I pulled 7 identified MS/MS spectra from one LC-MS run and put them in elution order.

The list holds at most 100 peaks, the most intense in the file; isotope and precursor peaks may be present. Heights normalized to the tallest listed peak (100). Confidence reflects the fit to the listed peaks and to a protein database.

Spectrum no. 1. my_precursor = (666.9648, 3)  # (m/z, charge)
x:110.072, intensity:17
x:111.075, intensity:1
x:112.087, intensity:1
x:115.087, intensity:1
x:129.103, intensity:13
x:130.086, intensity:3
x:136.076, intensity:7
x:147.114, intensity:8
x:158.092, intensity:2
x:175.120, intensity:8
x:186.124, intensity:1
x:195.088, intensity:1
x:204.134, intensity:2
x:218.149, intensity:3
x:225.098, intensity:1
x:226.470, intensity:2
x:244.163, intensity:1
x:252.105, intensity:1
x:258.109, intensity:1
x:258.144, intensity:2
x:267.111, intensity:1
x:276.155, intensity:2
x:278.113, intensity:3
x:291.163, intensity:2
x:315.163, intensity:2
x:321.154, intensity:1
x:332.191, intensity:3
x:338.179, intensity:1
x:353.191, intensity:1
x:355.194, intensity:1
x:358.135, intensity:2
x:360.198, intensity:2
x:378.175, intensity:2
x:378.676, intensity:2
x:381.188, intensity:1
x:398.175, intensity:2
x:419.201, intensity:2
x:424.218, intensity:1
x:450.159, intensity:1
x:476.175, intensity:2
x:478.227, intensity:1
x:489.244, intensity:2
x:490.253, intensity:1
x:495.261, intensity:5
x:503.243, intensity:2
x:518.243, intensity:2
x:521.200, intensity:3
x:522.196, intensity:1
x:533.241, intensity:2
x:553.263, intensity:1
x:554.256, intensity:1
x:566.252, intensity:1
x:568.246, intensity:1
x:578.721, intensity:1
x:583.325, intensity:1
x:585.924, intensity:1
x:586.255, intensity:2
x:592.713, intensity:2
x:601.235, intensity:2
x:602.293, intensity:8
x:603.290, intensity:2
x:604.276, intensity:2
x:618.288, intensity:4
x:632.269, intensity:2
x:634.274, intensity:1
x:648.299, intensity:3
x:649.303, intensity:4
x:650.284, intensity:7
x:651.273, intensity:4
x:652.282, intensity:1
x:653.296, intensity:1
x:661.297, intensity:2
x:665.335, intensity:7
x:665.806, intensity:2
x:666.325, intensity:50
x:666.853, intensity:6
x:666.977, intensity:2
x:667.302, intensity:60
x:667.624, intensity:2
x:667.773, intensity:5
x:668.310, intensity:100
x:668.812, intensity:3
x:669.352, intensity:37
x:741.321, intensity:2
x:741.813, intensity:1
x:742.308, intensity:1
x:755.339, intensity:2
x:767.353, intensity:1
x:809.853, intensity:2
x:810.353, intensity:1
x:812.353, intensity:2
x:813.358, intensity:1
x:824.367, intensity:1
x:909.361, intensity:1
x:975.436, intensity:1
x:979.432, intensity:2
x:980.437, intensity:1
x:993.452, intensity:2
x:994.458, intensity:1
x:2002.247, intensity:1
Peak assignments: y1 175.120 | y4 360.198 | y5 489.244 | y6 618.288 | y7 755.339 | y7++ 378.175 | y8 812.353 | y9 975.436 | y15++ 741.321 | y16++ 809.853 | y17+++ 585.924 | b4 381.188 | b5 518.243 | y1-NH3 158.092 | y8-NH3++ 398.175 | a2 129.103 | a4 353.191 | a5 490.253 | parent-NH3+++ 661.297 | EAG internal 258.109 | GYG internal 278.113 | H immonium 110.072 | R-NH3 immonium 112.087 | Y immonium 136.076 | H immonium M+1 111.075 | y7++ M+1 378.676 | y17+++ M+1 586.255 | y16++ M+1 810.353 | y8 M+1 813.358
Likeliest peptide: VGSHHFGGSTGYGHEEAGGR
Assignment confidence: 90%

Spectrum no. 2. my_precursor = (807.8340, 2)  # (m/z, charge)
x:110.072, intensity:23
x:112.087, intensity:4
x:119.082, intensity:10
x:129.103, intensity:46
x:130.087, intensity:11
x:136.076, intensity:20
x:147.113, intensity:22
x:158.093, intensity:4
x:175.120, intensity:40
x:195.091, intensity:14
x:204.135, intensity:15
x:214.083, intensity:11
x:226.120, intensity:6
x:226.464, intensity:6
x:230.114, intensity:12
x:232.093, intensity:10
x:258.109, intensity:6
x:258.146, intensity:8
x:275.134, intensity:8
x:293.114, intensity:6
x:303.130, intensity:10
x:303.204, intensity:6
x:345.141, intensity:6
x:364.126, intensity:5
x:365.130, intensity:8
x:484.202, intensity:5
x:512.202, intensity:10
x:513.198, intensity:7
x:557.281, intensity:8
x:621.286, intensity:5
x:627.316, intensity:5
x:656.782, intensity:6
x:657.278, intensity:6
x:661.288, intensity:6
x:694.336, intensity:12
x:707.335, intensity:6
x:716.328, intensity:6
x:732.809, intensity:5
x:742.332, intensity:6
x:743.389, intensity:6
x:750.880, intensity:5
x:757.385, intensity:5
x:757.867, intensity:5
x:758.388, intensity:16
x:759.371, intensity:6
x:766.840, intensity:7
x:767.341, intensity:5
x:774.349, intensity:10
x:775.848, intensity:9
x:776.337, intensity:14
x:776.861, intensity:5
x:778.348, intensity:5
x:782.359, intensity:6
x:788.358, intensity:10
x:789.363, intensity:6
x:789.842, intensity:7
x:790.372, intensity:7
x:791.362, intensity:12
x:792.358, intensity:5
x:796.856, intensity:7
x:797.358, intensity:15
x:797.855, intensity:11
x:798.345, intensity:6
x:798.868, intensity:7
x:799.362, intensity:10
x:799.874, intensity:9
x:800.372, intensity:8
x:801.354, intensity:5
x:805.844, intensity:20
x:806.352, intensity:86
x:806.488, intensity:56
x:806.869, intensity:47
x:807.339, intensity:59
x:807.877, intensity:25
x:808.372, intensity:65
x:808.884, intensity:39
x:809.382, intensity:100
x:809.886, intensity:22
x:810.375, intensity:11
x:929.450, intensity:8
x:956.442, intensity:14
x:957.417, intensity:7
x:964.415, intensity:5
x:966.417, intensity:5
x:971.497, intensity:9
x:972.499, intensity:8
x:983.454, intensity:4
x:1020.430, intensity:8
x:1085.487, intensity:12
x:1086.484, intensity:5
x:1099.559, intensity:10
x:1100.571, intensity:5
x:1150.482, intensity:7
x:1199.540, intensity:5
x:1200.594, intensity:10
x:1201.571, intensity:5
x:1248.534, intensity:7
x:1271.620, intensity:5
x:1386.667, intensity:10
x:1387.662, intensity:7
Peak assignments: y1 175.120 | y5 621.286 | y8 1020.430 | y10++ 656.782 | b3 232.093 | b4 303.130 | y1-NH3 158.093 | y5-CH4SO 557.281 | y6-CH4SO 694.336 | y8-CH4SO 956.442 | b3-H2O 214.083 | a4 275.134 | H immonium 110.072 | R-NH3 immonium 112.087 | Y immonium 136.076 | y10++ M+1 657.278
Likeliest peptide: SSGAYEFDHNNM(+15.99)AR
Assignment confidence: 90%

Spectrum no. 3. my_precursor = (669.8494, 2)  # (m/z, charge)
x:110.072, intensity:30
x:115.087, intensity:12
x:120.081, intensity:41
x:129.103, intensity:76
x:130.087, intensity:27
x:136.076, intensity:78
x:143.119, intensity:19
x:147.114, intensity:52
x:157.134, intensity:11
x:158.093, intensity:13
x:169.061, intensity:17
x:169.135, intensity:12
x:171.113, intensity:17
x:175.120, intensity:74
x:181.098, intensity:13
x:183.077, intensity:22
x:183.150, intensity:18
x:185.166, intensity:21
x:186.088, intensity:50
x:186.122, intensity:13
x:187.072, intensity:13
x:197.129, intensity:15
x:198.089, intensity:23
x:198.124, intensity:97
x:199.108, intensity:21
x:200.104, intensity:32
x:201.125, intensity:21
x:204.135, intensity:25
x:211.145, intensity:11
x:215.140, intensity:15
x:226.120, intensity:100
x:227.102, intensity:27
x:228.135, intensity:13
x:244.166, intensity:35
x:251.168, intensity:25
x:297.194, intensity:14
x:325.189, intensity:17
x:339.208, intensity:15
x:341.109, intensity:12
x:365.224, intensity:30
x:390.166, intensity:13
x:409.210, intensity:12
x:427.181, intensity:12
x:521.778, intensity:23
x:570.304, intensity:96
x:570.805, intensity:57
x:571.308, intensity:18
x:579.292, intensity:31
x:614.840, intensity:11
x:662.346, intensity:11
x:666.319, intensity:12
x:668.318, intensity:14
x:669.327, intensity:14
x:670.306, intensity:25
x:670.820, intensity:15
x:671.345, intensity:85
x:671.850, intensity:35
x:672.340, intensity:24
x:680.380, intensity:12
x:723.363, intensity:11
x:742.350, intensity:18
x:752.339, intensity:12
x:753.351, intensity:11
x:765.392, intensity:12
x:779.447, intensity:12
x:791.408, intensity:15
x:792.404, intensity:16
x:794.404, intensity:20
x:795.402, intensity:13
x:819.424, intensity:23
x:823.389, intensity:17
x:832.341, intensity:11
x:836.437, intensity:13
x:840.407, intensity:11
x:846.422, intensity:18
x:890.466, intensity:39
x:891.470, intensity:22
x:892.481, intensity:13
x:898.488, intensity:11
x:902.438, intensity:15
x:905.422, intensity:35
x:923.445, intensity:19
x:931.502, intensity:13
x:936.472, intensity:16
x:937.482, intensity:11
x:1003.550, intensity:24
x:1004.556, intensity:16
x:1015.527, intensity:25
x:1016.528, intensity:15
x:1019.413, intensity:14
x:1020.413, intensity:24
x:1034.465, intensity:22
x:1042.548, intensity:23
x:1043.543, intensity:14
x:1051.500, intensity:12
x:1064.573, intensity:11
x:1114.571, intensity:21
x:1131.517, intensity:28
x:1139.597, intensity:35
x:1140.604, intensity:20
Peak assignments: y1 147.114 | y2 204.135 | y8 846.422 | y10 1042.548 | y10++ 521.778 | y11 1139.597 | y11++ 570.304 | b2 200.104 | y1-H2O 129.103 | y1-NH3 130.087 | b2-NH3 183.077 | y11++ M+1 570.805 | y11++ M+2 571.308 | y10 M+1 1043.543 | y11 M+1 1140.604
Likeliest peptide: AQPPVDDVEALGK
Assignment confidence: 99%
Another precursor seems to contribute: EGVQEANMVGFR/2 at m/z 668.82, with y1 175.120 | b2 187.072 | y6 723.363 | y7 794.404 | y8 923.445 | y9 1051.500

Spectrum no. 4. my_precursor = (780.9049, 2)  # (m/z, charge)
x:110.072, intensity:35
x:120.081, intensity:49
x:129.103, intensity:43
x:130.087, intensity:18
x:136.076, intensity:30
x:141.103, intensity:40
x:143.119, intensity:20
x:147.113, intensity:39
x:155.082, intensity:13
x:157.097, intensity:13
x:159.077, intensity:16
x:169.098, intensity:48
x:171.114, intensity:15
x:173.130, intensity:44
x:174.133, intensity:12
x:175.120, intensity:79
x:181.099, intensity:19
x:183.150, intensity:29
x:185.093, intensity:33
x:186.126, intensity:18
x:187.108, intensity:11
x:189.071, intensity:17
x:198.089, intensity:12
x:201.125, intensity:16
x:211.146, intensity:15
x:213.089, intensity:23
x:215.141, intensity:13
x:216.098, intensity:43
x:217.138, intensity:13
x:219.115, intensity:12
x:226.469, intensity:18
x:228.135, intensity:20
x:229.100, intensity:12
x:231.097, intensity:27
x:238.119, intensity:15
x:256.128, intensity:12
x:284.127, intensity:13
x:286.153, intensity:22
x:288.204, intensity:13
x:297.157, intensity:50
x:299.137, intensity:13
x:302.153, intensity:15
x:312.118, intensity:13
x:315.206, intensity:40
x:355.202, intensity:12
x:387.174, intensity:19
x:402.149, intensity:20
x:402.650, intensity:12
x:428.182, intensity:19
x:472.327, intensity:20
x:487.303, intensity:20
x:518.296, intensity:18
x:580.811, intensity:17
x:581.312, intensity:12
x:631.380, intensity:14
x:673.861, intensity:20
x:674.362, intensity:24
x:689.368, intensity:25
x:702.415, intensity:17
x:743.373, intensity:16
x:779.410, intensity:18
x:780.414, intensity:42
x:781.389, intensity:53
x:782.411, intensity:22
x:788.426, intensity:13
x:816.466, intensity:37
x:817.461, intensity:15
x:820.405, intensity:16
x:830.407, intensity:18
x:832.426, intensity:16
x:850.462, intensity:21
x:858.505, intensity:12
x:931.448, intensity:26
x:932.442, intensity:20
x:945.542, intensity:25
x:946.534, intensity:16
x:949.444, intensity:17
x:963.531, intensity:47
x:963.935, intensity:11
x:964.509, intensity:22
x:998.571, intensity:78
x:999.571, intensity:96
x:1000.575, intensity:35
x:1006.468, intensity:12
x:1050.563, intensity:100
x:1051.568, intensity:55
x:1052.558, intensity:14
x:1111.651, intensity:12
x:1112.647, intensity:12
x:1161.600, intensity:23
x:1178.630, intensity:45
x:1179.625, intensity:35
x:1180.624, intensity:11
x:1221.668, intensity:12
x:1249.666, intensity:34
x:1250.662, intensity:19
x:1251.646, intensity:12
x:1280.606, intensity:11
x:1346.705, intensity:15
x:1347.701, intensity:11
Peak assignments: y1 175.120 | y2 288.204 | y4 472.327 | y6 702.415 | y7 816.466 | y8 963.531 | y9 1050.563 | y10 1178.630 | y11 1249.666 | y12 1346.705 | y12++ 673.861 | y10-NH3 1161.600 | y10-H2O++ 580.811 | a2 187.108 | DPA internal 284.127 | PAQ internal 297.157 | F immonium 120.081 | y10-H2O++ M+1 581.312 | y12++ M+1 674.362 | y9 M+1 1051.568 | y10 M+1 1179.625 | y10 M+2 1180.624 | y11 M+1 1250.662 | y12 M+1 1347.701
Likeliest peptide: VDPAQSFNTEALLR
Assignment confidence: 99%

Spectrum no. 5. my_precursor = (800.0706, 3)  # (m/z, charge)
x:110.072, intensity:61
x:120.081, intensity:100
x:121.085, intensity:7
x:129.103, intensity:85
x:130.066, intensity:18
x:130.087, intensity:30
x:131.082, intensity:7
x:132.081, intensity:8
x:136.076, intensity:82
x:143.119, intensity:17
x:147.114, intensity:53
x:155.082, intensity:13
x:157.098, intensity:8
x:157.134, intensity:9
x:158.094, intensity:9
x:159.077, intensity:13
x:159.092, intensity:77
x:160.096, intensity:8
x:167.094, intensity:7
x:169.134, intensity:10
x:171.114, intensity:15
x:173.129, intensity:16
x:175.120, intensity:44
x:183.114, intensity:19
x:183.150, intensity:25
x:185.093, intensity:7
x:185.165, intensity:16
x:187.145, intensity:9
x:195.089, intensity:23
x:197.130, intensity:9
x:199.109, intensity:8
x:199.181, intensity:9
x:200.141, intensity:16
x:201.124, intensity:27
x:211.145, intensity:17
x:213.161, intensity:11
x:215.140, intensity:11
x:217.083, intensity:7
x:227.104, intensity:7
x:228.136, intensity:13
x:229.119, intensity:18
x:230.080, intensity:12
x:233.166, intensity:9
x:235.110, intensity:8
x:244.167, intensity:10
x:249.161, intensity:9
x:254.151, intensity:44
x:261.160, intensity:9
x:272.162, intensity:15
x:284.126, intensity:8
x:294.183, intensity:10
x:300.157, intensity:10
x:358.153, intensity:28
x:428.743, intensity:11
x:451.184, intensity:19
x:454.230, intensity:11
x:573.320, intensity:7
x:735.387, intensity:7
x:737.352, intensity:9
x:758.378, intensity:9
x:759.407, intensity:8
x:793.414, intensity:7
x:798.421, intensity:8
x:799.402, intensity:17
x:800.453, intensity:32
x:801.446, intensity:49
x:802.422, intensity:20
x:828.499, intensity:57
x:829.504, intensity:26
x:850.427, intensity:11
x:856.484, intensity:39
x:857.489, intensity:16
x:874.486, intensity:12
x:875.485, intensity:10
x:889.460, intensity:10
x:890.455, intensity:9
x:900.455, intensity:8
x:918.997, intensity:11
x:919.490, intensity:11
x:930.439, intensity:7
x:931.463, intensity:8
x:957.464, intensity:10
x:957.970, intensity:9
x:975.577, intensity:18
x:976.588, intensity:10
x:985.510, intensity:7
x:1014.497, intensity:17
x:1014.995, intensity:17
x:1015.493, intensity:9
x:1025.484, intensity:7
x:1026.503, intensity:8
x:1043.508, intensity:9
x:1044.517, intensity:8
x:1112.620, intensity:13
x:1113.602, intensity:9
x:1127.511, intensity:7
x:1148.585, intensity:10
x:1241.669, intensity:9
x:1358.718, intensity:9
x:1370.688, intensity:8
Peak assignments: y1 175.120 | y8 828.499 | y9 975.577 | y10 1112.620 | y11 1241.669 | y12 1370.688 | y13++ 735.387 | y15++ 850.427 | y17++ 957.464 | y18++ 1014.497 | b2 159.077 | b3 272.162 | y1-NH3 158.094 | b3-H2O 254.151 | a2 131.082 | a3 244.167 | H immonium 110.072 | F immonium 120.081 | F immonium M+1 121.085 | y8 M+1 829.504 | y17++ M+1 957.970 | y9 M+1 976.588 | y18++ M+1 1014.995 | y18++ M+2 1015.493
Likeliest peptide: ASLVNDVDDVEEHFPGTLTAIR
Assignment confidence: 99%

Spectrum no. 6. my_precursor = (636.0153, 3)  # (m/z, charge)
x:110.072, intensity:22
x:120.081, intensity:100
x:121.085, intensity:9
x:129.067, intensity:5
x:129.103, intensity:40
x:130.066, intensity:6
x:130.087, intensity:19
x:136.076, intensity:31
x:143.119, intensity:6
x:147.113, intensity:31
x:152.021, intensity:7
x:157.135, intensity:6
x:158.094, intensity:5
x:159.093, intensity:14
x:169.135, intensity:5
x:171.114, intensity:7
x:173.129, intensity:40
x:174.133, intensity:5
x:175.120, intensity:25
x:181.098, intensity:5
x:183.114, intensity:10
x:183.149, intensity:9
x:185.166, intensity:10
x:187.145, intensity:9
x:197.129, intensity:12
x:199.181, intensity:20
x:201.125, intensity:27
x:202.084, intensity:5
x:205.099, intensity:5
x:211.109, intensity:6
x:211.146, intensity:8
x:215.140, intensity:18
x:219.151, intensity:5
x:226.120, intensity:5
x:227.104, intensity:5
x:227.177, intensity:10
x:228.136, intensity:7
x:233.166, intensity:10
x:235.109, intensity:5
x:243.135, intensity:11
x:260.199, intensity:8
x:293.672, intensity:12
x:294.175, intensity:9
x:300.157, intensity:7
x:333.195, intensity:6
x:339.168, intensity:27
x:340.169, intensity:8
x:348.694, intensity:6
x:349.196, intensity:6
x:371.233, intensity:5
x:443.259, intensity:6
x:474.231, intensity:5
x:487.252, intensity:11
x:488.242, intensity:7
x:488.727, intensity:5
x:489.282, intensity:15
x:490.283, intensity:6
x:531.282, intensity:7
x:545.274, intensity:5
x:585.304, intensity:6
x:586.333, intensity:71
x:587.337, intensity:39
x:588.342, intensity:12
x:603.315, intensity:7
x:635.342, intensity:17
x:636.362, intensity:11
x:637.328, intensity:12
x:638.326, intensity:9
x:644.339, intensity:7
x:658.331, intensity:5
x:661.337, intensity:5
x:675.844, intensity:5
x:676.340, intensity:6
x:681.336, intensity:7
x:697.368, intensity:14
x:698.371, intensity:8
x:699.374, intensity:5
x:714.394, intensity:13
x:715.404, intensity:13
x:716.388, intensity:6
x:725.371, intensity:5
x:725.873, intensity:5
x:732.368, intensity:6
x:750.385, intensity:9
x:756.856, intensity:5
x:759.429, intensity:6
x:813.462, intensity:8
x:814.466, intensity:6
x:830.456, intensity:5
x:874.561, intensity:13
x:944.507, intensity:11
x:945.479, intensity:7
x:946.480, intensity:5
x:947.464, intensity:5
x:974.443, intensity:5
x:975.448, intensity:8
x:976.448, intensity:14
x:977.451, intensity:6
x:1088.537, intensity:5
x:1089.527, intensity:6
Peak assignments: y1 147.113 | y2 260.199 | y6 759.429 | y7 830.456 | y8 944.507 | b2 205.099 | b6 603.315 | b7 750.385 | y1-H2O 129.103 | y1-NH3 130.087 | y3-H2O 371.233 | b6-H2O 585.304 | b7-H2O 732.368 | TPT internal 300.157 | F immonium 120.081 | F immonium M+1 121.085
Likeliest peptide: FGVTPTFLVNAEQIEIK
Assignment confidence: 99%

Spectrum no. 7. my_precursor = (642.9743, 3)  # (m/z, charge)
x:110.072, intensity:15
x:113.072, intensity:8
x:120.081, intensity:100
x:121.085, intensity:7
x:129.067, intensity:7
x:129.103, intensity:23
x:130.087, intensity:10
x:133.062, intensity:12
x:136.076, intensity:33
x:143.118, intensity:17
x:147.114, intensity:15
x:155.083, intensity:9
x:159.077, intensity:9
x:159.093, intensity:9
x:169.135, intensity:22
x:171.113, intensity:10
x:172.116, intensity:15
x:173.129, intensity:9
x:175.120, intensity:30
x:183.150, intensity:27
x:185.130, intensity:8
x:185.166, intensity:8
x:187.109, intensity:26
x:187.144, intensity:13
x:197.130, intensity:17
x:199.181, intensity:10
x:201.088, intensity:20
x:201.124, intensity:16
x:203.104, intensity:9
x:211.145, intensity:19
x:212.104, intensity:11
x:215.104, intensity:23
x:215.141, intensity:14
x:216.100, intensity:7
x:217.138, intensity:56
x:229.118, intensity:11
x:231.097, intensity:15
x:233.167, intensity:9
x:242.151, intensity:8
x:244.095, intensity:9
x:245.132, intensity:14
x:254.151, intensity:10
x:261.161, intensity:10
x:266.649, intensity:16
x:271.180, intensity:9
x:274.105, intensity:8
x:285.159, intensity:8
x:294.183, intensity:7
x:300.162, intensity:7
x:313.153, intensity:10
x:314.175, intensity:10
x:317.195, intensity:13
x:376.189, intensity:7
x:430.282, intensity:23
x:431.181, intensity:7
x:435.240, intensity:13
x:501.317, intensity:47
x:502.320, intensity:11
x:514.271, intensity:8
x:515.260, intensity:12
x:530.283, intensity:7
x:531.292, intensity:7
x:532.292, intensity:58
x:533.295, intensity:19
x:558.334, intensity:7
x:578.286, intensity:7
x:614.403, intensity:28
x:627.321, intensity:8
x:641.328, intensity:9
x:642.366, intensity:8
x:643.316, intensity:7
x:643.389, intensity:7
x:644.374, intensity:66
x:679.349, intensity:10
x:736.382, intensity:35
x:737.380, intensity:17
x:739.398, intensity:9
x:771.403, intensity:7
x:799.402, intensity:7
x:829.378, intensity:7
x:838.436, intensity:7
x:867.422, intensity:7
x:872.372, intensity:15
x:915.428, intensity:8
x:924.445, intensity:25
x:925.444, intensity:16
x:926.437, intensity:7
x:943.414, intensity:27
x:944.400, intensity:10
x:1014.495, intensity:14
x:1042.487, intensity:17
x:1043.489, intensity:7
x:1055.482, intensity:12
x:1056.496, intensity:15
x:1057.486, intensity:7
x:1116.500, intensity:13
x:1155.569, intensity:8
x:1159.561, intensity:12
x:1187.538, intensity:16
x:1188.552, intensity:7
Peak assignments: y1 175.120 | y3 435.240 | y4 532.292 | y4++ 266.649 | y6 736.382 | y7 867.422 | y8 924.445 | y9 1055.482 | b2 159.077 | b3 274.105 | y4-NH3 515.260 | b11-H2O 1042.487 | SDLD internal 431.181 | F immonium 120.081 | Y immonium 136.076 | F immonium M+1 121.085 | y4 M+1 533.295 | y6 M+1 737.380 | y8 M+1 925.444 | b11-H2O M+1 1043.489
Likeliest peptide: ASDLDISAVMGMGFPPYR
Assignment confidence: 99%

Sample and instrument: Proteolysis was carried out with trypsin. Precursors were fragmented using HCD.